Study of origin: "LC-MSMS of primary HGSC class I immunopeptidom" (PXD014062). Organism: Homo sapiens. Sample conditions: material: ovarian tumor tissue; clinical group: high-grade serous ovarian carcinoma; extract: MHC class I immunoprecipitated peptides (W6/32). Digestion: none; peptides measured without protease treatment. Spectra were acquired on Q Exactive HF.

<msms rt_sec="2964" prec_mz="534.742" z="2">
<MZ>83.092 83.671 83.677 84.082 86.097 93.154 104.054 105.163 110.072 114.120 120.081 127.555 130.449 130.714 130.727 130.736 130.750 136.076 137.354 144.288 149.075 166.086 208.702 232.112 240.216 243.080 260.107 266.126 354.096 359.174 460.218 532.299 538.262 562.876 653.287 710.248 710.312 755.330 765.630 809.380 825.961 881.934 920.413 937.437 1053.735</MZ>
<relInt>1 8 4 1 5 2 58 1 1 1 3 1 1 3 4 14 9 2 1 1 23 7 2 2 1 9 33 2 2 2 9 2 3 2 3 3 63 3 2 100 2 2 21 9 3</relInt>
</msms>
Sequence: MQVGDRSEF
Confidence: 99%
Alternative assignments: none found
Mods: none | Elemental formula: C44H69N13O16S | Explained intensity: 74% | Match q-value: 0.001
Peak identities:
166.086: y1
538.262: y4
653.287: y5
710.312: y6
809.380: y7
937.437: y8
260.107: b2
359.174: b3
920.413: y8-NH3
460.218: y8-H2O++
243.080: b2-NH3
232.112: a2
104.054: Imm-M
120.081: Imm-F